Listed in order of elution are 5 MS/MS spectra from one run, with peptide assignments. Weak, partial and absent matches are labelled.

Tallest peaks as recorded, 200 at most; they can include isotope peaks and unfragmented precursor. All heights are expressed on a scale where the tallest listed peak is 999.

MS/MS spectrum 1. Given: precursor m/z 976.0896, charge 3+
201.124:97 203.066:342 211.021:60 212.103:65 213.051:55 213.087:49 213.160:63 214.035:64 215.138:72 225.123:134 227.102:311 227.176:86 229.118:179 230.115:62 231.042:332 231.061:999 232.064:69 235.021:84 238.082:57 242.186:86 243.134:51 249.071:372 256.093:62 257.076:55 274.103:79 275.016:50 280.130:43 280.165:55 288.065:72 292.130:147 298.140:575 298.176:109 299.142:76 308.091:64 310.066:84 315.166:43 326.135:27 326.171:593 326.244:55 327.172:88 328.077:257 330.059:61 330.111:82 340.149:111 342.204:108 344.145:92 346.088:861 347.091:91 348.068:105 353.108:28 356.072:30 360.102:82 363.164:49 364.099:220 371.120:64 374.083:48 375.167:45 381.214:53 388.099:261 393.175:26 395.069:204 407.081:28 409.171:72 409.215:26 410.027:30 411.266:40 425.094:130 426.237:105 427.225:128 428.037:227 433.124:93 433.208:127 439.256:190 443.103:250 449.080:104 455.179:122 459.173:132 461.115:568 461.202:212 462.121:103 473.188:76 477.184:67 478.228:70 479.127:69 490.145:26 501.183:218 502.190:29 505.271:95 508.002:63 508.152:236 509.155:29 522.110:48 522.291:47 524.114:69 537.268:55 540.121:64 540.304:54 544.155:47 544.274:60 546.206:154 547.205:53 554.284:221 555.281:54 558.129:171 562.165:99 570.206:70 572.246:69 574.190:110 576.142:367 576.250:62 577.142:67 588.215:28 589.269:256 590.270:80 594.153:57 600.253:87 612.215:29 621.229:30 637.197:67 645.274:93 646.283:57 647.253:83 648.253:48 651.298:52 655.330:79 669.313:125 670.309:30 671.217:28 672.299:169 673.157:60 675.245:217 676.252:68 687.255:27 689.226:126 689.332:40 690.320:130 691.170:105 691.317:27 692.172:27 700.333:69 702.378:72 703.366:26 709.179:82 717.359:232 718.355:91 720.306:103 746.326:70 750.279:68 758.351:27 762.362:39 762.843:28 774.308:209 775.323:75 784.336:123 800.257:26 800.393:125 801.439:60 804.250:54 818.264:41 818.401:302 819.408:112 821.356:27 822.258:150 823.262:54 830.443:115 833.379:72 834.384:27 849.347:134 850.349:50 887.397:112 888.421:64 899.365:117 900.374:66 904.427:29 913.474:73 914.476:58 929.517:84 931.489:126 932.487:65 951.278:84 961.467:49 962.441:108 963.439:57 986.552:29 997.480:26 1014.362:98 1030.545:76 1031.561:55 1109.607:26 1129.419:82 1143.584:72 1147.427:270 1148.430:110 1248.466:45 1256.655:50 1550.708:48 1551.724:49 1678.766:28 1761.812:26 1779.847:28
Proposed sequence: C(gsh)DLLVLKPEAYQTPVELDDDDDD
Chance of being right: 0.85
Formula: C122H188N28O51S2
Identified fragments:
231.061 → y2-H2O
232.064 → y2-H2O 13C
249.071 → y2
280.130 → int(PEA-H2O)
280.165 → int(TPV-H2O)
298.140 → int(PEA)
298.176 → int(TPV)
299.142 → int(PEA) 13C
326.171 → int(PVE)
326.244 → int(LLV)
327.172 → int(PVE) 13C
342.204 → int(DLL)
344.145 → int(LDD)
346.088 → y3-H2O
347.091 → y3-H2O 13C
363.164 → int(AYQ)
364.099 → y3
375.167 → int(YQT-H2O)
393.175 → int(YQT)
426.237 → int(KPEA)
439.256 → int(PVEL)
459.173 → int(LDDD)
461.115 → y4-H2O
461.202 → int(PEAY)
462.121 → y4-H2O 13C
473.188 → int(ELDD)
479.127 → y4
524.114 → b2
554.284 → int(PVELD)
576.142 → y5-H2O
577.142 → y5-H2O 13C
594.153 → y5
637.197 → b3
669.313 → int(PVELDD)
691.170 → y6-H2O
692.172 → y6-H2O 13C
709.179 → y6
750.279 → b4
804.250 → y7-H2O
821.356 → a5
822.258 → y7
823.262 → y7 13C
849.347 → b5
850.349 → b5 13C
962.441 → b6
963.439 → b6 13C
1129.419 → y10-H2O
1147.427 → y10
1148.430 → y10 13C
1248.466 → y11
1550.708 → b11
1551.724 → b11 13C
1678.766 → b12
1761.812 → b13-H2O
1779.847 → b13

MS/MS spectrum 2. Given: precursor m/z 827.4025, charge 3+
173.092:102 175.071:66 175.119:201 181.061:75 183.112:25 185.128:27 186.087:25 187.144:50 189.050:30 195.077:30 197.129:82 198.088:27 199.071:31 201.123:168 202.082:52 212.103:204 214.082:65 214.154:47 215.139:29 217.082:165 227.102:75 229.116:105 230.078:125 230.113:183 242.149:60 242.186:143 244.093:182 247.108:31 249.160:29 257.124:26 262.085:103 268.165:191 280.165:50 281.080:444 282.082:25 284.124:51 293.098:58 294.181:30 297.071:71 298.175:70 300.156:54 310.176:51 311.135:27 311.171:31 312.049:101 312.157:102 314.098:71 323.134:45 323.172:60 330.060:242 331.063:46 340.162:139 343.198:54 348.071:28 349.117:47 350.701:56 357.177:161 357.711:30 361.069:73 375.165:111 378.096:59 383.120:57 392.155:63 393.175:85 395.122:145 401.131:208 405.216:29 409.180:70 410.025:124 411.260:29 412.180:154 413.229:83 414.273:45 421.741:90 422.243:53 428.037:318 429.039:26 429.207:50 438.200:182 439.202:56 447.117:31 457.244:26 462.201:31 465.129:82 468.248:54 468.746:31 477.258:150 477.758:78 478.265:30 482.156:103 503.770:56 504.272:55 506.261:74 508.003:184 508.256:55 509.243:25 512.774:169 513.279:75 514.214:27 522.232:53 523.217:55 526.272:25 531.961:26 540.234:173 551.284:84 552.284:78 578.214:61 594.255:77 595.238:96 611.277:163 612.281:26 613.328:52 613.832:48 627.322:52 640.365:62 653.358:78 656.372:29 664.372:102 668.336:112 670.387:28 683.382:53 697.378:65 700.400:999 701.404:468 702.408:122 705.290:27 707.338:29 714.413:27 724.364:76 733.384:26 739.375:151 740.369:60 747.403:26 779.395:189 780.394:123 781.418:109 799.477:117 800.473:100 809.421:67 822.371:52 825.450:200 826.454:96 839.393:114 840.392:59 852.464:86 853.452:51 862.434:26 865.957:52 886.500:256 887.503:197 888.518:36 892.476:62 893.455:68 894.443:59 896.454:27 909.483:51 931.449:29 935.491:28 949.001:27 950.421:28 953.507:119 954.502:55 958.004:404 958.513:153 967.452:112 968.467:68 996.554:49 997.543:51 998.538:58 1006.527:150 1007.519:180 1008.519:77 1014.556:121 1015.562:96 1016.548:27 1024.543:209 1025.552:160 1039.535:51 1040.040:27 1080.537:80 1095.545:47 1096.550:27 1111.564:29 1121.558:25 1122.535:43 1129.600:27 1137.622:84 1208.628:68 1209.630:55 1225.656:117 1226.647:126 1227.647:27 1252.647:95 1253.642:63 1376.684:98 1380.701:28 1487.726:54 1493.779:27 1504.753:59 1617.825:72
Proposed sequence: ATLKPEGQQALDQLYTQLSNM(ox)D
Chance of being right: 0.99
Formula: C105H170N28O39S
Identified fragments:
173.092 → b2
217.082 → y2-CH4SO
268.165 → b3-H2O
281.080 → y2
282.082 → y2 13C
284.124 → int(PEG)
300.156 → int(ALD)
343.198 → int(TQL)
349.117 → int(SNM(ox))
357.177 → int(LDQ)
375.165 → int(YTQ-H2O)
378.096 → y3-NH3
393.175 → int(YTQ)
395.122 → y3
405.216 → int(QLY)
412.180 → int(PEGQ)
413.229 → b8^2+
414.273 → b4
462.201 → int(LSNM(ox))
465.129 → y4-NH3
468.248 → b9-H2O^2+
468.746 → b9-H2O^2+ 13C
477.258 → b9^2+
477.758 → b9^2+ 13C
482.156 → y4
503.770 → b10-H2O^2+
504.272 → b10-H2O^2+ 13C
506.261 → int(QLYT)
512.774 → b10^2+
513.279 → b10^2+ 13C
578.214 → y5-NH3
595.238 → y5
611.277 → int(PEGQQA)
612.281 → int(PEGQQA) 13C
640.365 → b6
697.378 → b7
705.290 → y6-H2O
747.403 → b14^2+
825.450 → b8
826.454 → b8 13C
935.491 → b9-H2O
953.507 → b9
954.502 → b9 13C
996.554 → a10
1006.527 → b10-H2O
1007.519 → b10-NH3
1008.519 → b10-NH3 13C
1024.543 → b10
1025.552 → b10 13C
1137.622 → b11
1252.647 → b12
1253.642 → b12 13C
1380.701 → b13
1493.779 → b14

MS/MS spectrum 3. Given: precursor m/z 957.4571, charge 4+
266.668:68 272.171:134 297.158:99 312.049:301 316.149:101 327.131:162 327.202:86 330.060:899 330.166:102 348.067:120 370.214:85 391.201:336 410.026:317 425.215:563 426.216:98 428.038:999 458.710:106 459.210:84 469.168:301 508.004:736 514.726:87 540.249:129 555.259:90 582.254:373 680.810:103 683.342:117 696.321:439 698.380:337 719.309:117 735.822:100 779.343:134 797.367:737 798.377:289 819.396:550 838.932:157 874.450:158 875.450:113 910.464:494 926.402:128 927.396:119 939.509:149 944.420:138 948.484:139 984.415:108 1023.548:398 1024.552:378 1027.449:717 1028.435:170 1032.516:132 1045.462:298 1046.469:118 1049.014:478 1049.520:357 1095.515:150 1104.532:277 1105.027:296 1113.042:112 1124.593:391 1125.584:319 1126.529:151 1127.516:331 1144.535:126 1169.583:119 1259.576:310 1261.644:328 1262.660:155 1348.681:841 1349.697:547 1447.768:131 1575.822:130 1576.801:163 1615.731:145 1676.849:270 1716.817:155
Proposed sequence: SDEHLNTFTVDTQLQSDFATGAVSHTLLTGVDYSR with an M+1 precursor
Chance of being right: 0.50
Other candidates: SDEHLNTFTVDTQ(deam)LQSDFATGAVSHTLLTGVDYSR 0.40; SDEHLNTFTVDTQLQ(deam)SDFATGAVSHTLLTGVDYSR 0.05
A deamidated peptide is hard to tell from a heavier isotope of the unmodified one.
Identified fragments for the leading candidate:
316.149 → int(TVD)
425.215 → y3
426.216 → y3 13C
469.168 → b4
514.726 → b9-NH3^2+
540.249 → y4
582.254 → b5
680.810 → b12^2+
696.321 → y6
735.822 → b13-H2O^2+
779.343 → b7-H2O
797.367 → y7
798.377 → y7 13C
838.932 → y16^2+
874.450 → y17^2+
910.464 → y8
926.402 → b8-H2O
944.420 → b8
1023.548 → y9
1024.552 → y9 13C
1027.449 → b9-H2O
1028.435 → b9-NH3
1045.462 → b9
1046.469 → b9 13C
1049.014 → y20^2+
1049.520 → y20^2+ 13C
1104.532 → y21-NH3^2+
1105.027 → y21-NH3^2+ 13C
1113.042 → y21^2+
1124.593 → y10
1126.529 → b10-H2O
1127.516 → b10-NH3
1144.535 → b10
1169.583 → y22^2+
1259.576 → b11
1261.644 → y11
1348.681 → y12
1447.768 → y13
1575.822 → y15
1676.849 → y16

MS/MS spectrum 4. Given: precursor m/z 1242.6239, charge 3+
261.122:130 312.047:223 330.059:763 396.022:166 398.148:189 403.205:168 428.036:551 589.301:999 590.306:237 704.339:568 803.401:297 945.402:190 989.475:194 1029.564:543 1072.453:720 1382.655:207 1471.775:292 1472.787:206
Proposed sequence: HYDWN(deam)GAVQPLVGQMLQASGVNAGSILLVDSVNNR with an M+2 precursor
Chance of being right: 0.55
Identified fragments:
398.148 → b3-H2O
403.205 → y3
589.301 → y5
590.306 → y5 13C
704.339 → y6
803.401 → y7
1029.564 → y9
1072.453 → b9
1471.775 → y14
1472.787 → y14 13C

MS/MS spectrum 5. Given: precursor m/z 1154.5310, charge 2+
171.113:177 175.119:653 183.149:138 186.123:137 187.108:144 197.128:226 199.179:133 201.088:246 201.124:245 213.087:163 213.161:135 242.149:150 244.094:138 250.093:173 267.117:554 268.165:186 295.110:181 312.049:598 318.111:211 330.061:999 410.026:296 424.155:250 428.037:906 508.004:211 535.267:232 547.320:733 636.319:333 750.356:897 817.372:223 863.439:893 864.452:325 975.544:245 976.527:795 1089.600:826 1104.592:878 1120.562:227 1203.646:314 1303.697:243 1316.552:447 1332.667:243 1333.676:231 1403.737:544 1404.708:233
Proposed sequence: MYEFSDMAEVESVLEGLTTR with an M+1 precursor
Chance of being right: 0.90
Formula: C99H155N23O36S2
Identified fragments:
175.119 → y1
267.117 → a2
295.110 → b2
318.111 → int(DMA)
424.155 → b3
547.320 → y5
975.544 → y9
1104.592 → y10
1203.646 → y11
1403.737 → y13

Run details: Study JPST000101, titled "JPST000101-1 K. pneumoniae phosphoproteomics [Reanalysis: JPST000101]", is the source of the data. The origin of the sample is Klebsiella pneumoniae. Phosphoproteomics of bacteria using a phosphopeptide enrichment protocol designed to identify over 1000 phosphopeptides from a single bacterial sample, used to define serine/threonine phosphorylation motifs. Recorded for this sample: extract: phosphopeptide enrichment. The digest was prepared with trypsin. These spectra were measured on TripleTOF 5600.